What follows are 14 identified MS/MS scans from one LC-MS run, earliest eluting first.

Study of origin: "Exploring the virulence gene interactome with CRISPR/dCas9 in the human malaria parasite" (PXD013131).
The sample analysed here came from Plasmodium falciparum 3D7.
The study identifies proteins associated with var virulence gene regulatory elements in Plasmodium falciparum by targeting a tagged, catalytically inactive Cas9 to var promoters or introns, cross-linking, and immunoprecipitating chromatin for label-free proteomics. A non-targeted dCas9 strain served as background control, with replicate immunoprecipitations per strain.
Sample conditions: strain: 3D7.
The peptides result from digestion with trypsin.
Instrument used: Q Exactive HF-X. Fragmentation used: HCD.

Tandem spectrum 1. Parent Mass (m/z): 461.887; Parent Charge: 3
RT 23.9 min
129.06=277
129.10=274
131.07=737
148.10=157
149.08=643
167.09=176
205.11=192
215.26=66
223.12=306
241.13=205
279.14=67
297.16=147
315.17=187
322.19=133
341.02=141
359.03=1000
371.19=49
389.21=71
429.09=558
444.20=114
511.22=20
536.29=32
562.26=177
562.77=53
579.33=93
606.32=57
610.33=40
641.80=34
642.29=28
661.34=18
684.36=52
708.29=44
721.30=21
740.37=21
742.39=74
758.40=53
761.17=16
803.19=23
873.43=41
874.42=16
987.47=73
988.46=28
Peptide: TGTHNMYKEFR
Confidence: 0.90
Modifications: none; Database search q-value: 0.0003; Measured neutral mass: 1382.639 Da; Residues the ladder does not order: G2-T3, K8-E9, F10-R11
What each peak is:
322.19 y2
579.33 y4
742.39 y5
873.43 y6
987.47 y7
562.77 y8(2+)
641.80 y10(2+)
511.22 b5

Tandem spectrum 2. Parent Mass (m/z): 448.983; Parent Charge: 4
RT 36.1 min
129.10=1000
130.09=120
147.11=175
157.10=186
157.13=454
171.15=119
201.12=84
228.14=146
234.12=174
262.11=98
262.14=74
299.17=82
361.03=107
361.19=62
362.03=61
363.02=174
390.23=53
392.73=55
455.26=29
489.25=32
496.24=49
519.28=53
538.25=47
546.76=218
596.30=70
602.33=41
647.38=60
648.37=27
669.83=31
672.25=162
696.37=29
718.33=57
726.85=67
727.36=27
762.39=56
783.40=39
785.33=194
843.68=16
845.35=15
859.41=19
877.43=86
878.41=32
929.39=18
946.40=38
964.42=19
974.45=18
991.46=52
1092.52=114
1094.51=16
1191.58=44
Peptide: GVAINFVTNDDKEKDK
Confidence: 0.99
Modifications: none; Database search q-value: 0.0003; Measured neutral mass: 1791.903 Da; Residues the ladder does not order: G1-V2
What each peak is:
147.11 y1
262.14 y2
390.23 y3
519.28 y4
647.38 y5
762.39 y6
877.43 y7
991.46 y8
496.24 y8(2+)
1092.52 y9
546.76 y9(2+)
1191.58 y10
596.30 y10(2+)
669.83 y11(2+)
726.85 y12(2+)
783.40 y13(2+)
157.10 b2
228.14 b3
455.26 b5
602.33 b6
130.09 y1-NH3
859.41 y7-H2O
974.45 y8-NH3
538.25 y9-NH3(2+)
718.33 y12-NH3(2+)
129.10 a2
201.12 internal VT
299.17 internal AIN
361.19 internal NFV

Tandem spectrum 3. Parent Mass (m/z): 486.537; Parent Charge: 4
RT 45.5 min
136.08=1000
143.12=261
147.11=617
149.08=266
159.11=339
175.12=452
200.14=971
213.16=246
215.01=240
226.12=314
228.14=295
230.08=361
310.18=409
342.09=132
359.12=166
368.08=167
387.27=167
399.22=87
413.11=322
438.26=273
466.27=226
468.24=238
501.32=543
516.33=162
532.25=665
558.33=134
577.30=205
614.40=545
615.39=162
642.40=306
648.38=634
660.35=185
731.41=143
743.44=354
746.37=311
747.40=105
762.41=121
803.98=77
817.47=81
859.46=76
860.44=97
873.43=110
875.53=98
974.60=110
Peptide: RPYDKPLRIPLQGVYK
Confidence: 0.85
Alternatives: another sequence or form 0.15
Modifications: none; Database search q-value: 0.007; Measured neutral mass: 1942.119 Da; Residues the ladder does not order: R1-D4, P6-Q12, G13-V14
What each peak is:
147.11 y1
310.18 y2
466.27 y4
642.40 y11(2+)
532.25 b4
660.35 b5
817.47 b14(2+)
577.30 y5-NH3
648.38 p(3+)
136.08 immonium Y

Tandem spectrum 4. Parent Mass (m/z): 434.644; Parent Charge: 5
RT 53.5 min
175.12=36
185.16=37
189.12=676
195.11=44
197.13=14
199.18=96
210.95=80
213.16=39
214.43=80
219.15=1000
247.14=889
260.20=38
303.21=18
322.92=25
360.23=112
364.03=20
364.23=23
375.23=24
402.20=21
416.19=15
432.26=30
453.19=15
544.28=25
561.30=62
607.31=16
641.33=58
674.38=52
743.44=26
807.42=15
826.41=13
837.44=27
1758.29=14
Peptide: IILHLKEDQLEYLEEKR
Confidence: 0.90
Modifications: none; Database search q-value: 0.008; Measured neutral mass: 2168.184 Da; Residues the ladder does not order: I1-Y12
What each peak is:
175.12 y1
303.21 y2
432.26 y3
561.30 y4
674.38 y5
544.28 y4-NH3
199.18 a2

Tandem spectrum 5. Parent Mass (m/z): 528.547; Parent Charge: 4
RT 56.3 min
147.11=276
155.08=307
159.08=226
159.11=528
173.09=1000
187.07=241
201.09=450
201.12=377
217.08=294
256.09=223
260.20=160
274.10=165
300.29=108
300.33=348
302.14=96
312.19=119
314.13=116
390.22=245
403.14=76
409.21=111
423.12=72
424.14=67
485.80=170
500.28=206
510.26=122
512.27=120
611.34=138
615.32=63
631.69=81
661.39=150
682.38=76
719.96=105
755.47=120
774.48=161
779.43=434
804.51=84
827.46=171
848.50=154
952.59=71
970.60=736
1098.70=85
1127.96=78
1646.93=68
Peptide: AEGGTDAANLLKPVLSKGEIK
Confidence: 0.99
Modifications: none; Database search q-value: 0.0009; Measured neutral mass: 2110.159 Da; Residues the ladder does not order: A1-E2, G3-T5, D6-A7, N9-L11, P13-V14, S16-E19
What each peak is:
147.11 y1
260.20 y2
661.39 y6
774.48 y7
970.60 y9
485.80 y9(2+)
1098.70 y10
719.96 y13(2+)
755.47 y14(2+)
848.50 y16(2+)
201.09 b2
952.59 y9-H2O
173.09 a2
159.08 internal GT
187.07 internal EG
201.12 internal LS
217.08 internal TD
256.09 internal GTD-H2O
274.10 internal GTD

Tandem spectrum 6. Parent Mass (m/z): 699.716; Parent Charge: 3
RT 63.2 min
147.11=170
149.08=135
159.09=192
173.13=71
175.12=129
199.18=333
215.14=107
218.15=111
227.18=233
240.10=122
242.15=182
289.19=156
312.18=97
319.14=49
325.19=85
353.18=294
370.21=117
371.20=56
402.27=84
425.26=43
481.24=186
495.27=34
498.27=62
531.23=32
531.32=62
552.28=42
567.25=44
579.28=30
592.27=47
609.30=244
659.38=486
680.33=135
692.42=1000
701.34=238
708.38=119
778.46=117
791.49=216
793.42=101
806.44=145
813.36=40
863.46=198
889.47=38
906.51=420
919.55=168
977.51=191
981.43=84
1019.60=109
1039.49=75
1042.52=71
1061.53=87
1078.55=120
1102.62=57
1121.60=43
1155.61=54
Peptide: LLITHEAQLTNGFGAEIAAK
Confidence: 0.99
Modifications: none; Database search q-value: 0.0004; Measured neutral mass: 2096.126 Da; Residues the ladder does not order: I3-A7, G14-A15
What each peak is:
147.11 y1
218.15 y2
289.19 y3
402.27 y4
531.32 y5
659.38 y7
806.44 y8
863.46 y9
977.51 y10
1078.55 y11
227.18 b2
778.46 b7
906.51 b8
1019.60 b9
1061.53 y11-NH3
889.47 b8-NH3
1102.62 b10-H2O
199.18 a2
319.14 internal NGF
481.24 internal ITHE

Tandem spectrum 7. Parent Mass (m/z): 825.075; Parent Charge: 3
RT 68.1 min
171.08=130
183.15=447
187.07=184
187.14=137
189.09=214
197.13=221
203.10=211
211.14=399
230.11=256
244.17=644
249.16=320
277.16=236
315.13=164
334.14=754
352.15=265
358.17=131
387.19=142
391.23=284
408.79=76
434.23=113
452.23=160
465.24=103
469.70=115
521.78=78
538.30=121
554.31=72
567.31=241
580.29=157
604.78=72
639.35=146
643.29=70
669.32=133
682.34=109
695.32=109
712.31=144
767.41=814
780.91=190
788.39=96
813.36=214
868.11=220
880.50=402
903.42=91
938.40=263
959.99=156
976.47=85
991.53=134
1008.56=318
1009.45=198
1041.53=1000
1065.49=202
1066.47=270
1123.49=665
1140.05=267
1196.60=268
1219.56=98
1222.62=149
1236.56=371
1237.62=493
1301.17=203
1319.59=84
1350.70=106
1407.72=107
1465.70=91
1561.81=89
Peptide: HTNVQDNEAGGITQQIGATFFPK
Confidence: 0.99
Modifications: none; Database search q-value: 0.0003; Measured neutral mass: 2472.203 Da; Residues the ladder does not order: H1-V4, N7-E8, G17-A18, P22-K23
What each peak is:
244.17 y2
391.23 y3
538.30 y4
639.35 y5
767.41 y7
880.50 y8
1008.56 y9
452.23 b4
580.29 b5
695.32 b6
938.40 b8
469.70 b8(2+)
1009.45 b9
1066.47 b10
1123.49 b11
1236.56 b12
669.32 b13(2+)
991.53 y9-NH3
1319.59 b13-H2O
230.11 internal GAT
315.13 internal NEA
358.17 internal TQQ

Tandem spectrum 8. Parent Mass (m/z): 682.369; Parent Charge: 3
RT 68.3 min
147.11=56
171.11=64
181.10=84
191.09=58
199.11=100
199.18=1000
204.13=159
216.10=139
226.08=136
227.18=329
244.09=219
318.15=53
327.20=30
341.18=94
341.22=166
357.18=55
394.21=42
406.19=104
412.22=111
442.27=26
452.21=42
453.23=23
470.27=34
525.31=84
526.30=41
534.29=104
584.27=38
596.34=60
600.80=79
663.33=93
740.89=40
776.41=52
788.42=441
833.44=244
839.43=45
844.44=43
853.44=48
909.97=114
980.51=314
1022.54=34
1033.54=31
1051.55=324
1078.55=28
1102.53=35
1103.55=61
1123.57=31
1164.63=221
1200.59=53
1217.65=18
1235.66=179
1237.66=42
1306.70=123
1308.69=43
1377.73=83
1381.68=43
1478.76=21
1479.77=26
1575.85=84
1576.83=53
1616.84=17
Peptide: IINEPTAAALAFGLEKSDGK
Confidence: 0.99
Modifications: none; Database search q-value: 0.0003; Measured neutral mass: 2044.085 Da; Residues the ladder does not order: P5-A7, S17-D18
What each peak is:
147.11 y1
204.13 y2
406.19 y4
534.29 y5
663.33 y6
776.41 y7
833.44 y8
980.51 y9
1051.55 y10
1164.63 y11
1235.66 y12
1306.70 y13
1575.85 y16
788.42 y16(2+)
909.97 y18(2+)
227.18 b2
341.22 b3
470.27 b4
1033.54 y10-H2O
1217.65 y12-H2O
844.44 y17-NH3(2+)
199.18 a2
442.27 a4
171.11 internal GL
181.10 internal PT-H2O
199.11 internal PT
216.10 internal NE-CO
226.08 internal NE-H2O
244.09 internal NE
327.20 internal AAAL
341.18 internal PTAA
357.18 internal INE
412.22 internal PTAAA
525.31 internal PTAAAL

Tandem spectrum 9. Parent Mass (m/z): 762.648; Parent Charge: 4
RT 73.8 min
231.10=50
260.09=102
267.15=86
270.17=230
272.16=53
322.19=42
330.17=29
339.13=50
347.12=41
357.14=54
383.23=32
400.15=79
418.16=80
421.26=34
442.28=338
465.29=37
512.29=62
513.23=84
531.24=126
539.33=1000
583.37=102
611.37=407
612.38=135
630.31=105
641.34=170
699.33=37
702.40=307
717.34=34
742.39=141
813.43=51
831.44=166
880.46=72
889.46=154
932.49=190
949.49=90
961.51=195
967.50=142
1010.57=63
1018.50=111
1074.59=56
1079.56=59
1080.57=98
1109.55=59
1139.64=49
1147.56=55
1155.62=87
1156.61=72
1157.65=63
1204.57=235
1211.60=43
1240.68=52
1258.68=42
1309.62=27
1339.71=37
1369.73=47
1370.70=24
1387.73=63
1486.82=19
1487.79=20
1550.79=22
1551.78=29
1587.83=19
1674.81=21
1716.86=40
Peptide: SGDSALVSLEPKKPMVVETFTEYPPLGR
Confidence: 0.90
Modifications: none; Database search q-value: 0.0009; Measured neutral mass: 3046.563 Da; Residues the ladder does not order: S1-D3, L9-T19, P25-R28
What each peak is:
442.28 y4
539.33 y5
270.17 y5(2+)
702.40 y6
831.44 y7
932.49 y8
1079.56 y9
260.09 b3
347.12 b4
418.16 b5
531.24 b6
630.31 b7
717.34 b8
813.43 y7-H2O
400.15 b5-H2O
513.23 b6-H2O
699.33 b8-H2O
231.10 internal ET
272.16 internal SAL
330.17 internal SLE
Another precursor seems to contribute: RIGNAVPGDSIGEEFTGYVFR, charge 3, m/z 762.05; its peaks: y2 322.19, y3 421.26, b5 512.29, b6 611.37, y5 641.34, y6 742.39, b9 880.46, y7 889.46, b10 967.50, y8 1018.50, y10 1204.57

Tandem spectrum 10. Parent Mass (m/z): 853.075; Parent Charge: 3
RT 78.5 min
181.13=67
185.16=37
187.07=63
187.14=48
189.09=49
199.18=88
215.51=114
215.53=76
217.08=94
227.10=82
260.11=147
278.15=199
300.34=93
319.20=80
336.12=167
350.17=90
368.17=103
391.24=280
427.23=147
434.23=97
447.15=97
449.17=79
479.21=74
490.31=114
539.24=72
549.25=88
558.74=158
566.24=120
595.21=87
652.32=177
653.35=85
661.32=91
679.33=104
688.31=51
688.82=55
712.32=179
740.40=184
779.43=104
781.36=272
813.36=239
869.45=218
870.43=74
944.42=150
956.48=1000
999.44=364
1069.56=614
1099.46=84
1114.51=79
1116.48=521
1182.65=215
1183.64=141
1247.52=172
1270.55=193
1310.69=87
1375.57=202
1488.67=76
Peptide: MVHNGIEYGDMQLISESYVIMK
Confidence: 0.99
Modifications: none; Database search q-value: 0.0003; Measured neutral mass: 2556.203 Da; Residues the ladder does not order: M1-H3, N4-G5, G9-D10, S17-Y18, M21-K22
What each peak is:
278.15 y2
391.24 y3
490.31 y4
740.40 y6
869.45 y7
956.48 y8
1069.56 y9
1182.65 y10
1310.69 y11
368.17 b3
539.24 b5
652.32 b6
781.36 b7
944.42 b8
1116.48 b10
558.74 b10(2+)
1247.52 b11
1375.57 b12
1488.67 b13
1099.46 b10-NH3
189.09 internal SE-CO
217.08 internal SE
260.11 internal MQ
336.12 internal YGD
350.17 internal SYV
479.21 internal ESYV

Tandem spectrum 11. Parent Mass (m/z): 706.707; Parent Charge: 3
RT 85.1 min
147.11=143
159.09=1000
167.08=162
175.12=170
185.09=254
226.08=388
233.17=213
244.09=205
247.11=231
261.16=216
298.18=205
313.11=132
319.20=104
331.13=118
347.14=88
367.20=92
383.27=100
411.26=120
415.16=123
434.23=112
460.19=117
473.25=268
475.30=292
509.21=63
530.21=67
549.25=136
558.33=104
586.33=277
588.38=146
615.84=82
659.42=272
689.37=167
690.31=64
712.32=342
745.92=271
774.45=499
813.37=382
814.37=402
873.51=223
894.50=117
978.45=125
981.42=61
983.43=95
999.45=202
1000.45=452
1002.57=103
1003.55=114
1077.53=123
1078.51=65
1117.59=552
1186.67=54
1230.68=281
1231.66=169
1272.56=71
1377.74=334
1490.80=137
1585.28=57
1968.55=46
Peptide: ENSPSIIFIDEVDAIATKR
Confidence: 0.99
Modifications: none; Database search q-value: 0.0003; Measured neutral mass: 2117.099 Da; Residues the ladder does not order: E1-N2, P4-I6, A16-K18
What each peak is:
175.12 y1
475.30 y4
588.38 y5
659.42 y6
774.45 y7
873.51 y8
1002.57 y9
1117.59 y10
1230.68 y11
615.84 y11(2+)
1377.74 y12
689.37 y12(2+)
745.92 y13(2+)
894.50 y16(2+)
244.09 b2
331.13 b3
226.08 b2-H2O
313.11 b3-H2O
298.18 internal PSI
411.26 internal PSII
558.33 internal PSIIF

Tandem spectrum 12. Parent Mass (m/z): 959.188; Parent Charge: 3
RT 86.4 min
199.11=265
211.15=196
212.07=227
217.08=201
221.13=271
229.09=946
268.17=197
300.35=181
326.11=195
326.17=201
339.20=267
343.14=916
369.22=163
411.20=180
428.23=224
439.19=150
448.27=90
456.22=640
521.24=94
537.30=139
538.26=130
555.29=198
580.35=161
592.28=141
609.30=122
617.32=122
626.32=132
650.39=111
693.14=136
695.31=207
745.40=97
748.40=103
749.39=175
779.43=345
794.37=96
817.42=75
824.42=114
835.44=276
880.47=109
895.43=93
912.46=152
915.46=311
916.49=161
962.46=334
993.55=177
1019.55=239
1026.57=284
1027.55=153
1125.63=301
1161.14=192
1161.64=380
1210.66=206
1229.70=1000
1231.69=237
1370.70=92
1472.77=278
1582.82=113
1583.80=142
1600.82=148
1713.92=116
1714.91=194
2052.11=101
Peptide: NNNIVAPTPIQIQGWPIALSGKDMIGK
Confidence: 0.99
Modifications: none; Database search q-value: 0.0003; Measured neutral mass: 2874.542 Da; Residues the ladder does not order: P7-T8, P9-Q11, I12-Q13, G14-W15, P16-I17, A18-L19, G21-D23, M24-K27
What each peak is:
448.27 y4
748.40 y7
835.44 y8
1019.55 y10
1229.70 y12
1472.77 y14
1713.92 y16
2052.11 y19
1026.57 y19(2+)
1125.63 y21(2+)
1161.14 y22(2+)
1210.66 y23(2+)
229.09 b2
343.14 b3
456.22 b4
555.29 b5
626.32 b6
824.42 b8
817.42 y8-H2O
1582.82 y15-H2O
1583.80 y15-NH3
212.07 b2-NH3
326.11 b3-NH3
439.19 b4-NH3
538.26 b5-NH3
609.30 b6-NH3
428.23 a4
199.11 internal PT
211.15 internal PI
268.17 internal VAP
339.20 internal PIQ
537.30 internal PTPIQ
580.35 internal PIQIQ
650.39 internal PTPIQI
1161.64 y22(2+) isotope
1714.91 y16 isotope

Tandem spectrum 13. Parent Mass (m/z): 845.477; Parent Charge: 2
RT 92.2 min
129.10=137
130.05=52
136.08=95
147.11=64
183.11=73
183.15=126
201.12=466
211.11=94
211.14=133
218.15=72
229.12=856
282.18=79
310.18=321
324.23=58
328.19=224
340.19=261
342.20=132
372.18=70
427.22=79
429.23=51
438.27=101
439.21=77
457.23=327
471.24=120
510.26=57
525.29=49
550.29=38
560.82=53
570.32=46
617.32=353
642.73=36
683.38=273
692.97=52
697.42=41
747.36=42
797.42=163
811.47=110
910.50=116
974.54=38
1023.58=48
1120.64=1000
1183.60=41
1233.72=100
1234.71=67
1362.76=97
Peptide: EVVELPILNPYLYK
Confidence: 0.99
Modifications: none; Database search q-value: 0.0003; Measured neutral mass: 1688.939 Da; Residues the ladder does not order: E1-V2, P10-L12
What each peak is:
147.11 y1
310.18 y2
683.38 y5
797.42 y6
910.50 y7
1023.58 y8
1120.64 y9
560.82 y9(2+)
1233.72 y10
1362.76 y11
229.12 b2
328.19 b3
457.23 b4
570.32 b5
129.10 y1-H2O
211.11 b2-H2O
439.21 b4-H2O
201.12 a2
429.23 a4
183.15 internal LP-CO
211.14 internal LP
324.23 internal LPI
340.19 internal ELP
342.20 internal VEL
438.27 internal PILN
136.08 immonium Y

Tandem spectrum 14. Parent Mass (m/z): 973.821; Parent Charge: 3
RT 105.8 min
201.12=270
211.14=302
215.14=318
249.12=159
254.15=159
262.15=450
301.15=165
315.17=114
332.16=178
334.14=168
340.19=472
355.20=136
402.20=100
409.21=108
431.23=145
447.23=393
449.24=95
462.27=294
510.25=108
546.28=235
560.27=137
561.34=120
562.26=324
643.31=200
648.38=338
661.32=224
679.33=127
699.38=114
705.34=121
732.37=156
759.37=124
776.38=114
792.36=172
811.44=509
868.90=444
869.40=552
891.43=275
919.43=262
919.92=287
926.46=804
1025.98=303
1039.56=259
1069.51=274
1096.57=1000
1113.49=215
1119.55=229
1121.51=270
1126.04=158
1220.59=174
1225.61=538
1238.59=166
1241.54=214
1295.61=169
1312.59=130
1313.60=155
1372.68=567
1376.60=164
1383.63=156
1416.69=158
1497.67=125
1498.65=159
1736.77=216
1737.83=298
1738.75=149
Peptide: TLSSSTQATIEIDSLFEGIDYSVTVSR
Confidence: 0.99
Modifications: none; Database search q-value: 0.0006; Measured neutral mass: 2918.441 Da; Residues the ladder does not order: T1-L2, S3-Q7, T9-E11, I12-L15, T24-V25, S26-R27
What each peak is:
262.15 y2
462.27 y4
561.34 y5
648.38 y6
811.44 y7
926.46 y8
1039.56 y9
1096.57 y10
1225.61 y11
1372.68 y12
215.14 b2
705.34 b7
776.38 b8
1119.55 b11
1416.69 b14-H2O
301.15 internal TQA
334.14 internal FEG
402.20 internal TQAT